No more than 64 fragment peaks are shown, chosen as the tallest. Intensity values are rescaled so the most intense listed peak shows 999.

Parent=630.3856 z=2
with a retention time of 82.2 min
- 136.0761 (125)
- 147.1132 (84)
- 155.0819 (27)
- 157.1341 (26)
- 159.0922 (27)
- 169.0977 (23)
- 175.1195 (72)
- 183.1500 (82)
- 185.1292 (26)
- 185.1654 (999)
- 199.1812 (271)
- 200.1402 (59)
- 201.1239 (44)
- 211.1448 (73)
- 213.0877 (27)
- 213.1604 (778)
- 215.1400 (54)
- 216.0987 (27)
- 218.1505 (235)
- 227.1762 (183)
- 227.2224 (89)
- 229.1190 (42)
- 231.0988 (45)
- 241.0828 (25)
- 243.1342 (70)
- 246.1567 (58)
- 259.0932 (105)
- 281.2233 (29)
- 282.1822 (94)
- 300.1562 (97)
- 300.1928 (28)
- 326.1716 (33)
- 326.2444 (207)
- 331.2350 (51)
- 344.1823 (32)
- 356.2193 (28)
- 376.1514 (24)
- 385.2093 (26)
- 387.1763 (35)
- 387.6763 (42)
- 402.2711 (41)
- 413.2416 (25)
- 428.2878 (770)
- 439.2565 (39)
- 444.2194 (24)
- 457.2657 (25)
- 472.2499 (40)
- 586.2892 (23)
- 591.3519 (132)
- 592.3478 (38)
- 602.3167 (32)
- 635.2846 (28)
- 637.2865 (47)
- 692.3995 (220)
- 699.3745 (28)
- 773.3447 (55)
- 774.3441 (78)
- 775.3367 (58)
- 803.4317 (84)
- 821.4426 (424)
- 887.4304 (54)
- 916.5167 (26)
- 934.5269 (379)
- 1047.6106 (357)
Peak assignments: 147.1132 -> y1, 218.1505 -> y2, 331.2350 -> y3, 428.2878 -> y4, 591.3519 -> y5, 692.3995 -> y6, 821.4426 -> y7, 934.5269 -> y8, 1047.6106 -> y9, 213.1604 -> b2, 326.2444 -> b3, 200.1402 -> y2-H2O, 201.1239 -> y2-NH3, 803.4317 -> y7-H2O, 916.5167 -> y8-H2O, 185.1654 -> a2, 157.1341 -> int IA-CO, 183.1500 -> int PI-CO, 185.1292 -> int IA, 199.1812 -> int IL-CO, 211.1448 -> int PI, 213.0877 -> int ET-H2O, 215.1400 -> int LE-CO, 227.1762 -> int IL, 231.0988 -> int ET, 243.1342 -> int LE, 282.1822 -> int PIA, 326.1716 -> int LET-H2O, 344.1823 -> int LET, 356.2193 -> int LLE, 457.2657 -> int LLET, 136.0761 -> Imm-Y
Ranked matches:
1) VILLETYPIAK - 99%
Theoretical neutral mass: 1258.7537 Da; Error: +2.4 ppm; Bonds covered: 9 of 10; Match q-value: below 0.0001; Species: Danio rerio; Measured neutral mass: 1258.757 Da

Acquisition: The sample derives from Danio rerio. Anti-GFP agarose immunoprecipitation from oocyte or embryo lysates, on-bead tryptic digestion; nanoLC (PepMap C18, 120 min gradient) on Orbitrap Exploris 480 or Orbitrap Eclipse with FAIMS, data-dependent acquisition. The proteins had been digested by trypsin. Ions fragmented via HCD.